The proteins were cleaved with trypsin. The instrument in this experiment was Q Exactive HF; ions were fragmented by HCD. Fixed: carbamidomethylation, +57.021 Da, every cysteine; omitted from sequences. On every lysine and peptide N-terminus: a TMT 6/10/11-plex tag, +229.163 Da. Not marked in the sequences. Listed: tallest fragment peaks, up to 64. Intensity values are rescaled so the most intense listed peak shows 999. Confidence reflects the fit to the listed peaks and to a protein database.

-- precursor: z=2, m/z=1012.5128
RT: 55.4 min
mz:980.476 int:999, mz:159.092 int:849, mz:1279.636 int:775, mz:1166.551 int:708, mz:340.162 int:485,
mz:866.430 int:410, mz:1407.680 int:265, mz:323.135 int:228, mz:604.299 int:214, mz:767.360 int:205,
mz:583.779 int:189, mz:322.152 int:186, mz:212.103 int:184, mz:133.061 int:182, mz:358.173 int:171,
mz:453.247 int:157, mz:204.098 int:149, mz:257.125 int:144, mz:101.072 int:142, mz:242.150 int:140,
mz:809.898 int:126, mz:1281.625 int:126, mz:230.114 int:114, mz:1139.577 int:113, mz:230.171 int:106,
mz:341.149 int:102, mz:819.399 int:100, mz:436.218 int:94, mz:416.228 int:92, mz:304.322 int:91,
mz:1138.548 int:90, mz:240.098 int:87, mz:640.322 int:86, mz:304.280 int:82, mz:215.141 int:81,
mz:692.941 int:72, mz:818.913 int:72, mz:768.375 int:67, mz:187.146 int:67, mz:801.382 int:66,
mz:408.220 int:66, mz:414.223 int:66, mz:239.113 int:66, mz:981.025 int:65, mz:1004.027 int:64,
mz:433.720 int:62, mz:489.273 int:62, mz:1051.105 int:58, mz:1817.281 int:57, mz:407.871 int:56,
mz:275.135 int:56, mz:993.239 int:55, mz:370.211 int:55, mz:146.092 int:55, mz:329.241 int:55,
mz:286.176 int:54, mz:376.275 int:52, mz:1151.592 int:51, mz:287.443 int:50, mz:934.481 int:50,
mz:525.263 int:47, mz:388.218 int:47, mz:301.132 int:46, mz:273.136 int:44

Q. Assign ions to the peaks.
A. 133.061 is y1 | 204.098 is y2 | 275.135 is y3 | 388.218 is y4 | 329.241 is b1 | 489.273 is b2 | 604.299 is b3 | 767.360 is b4 | 866.430 is b5 | 980.476 is b6 | 1166.551 is b7 | 1279.636 is b8 | 1407.680 is b9 | 257.125 is y3-H2O | 370.211 is y4-H2O | 187.146 is internal-TI-CO | 212.103 is internal-QT-H2O | 215.141 is internal-TI | 230.114 is internal-QT | 242.150 is internal-IQ | 273.136 is internal-NW-CO | 286.176 is internal-TIA | 301.132 is internal-NW | 340.162 is internal-QQT-H2O | 358.173 is internal-QQT | 101.072 is imm Q | 159.092 is imm W | 230.171 is tag ion

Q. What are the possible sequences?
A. VCN[+0.9840]YVNWIQQTIAAN (high)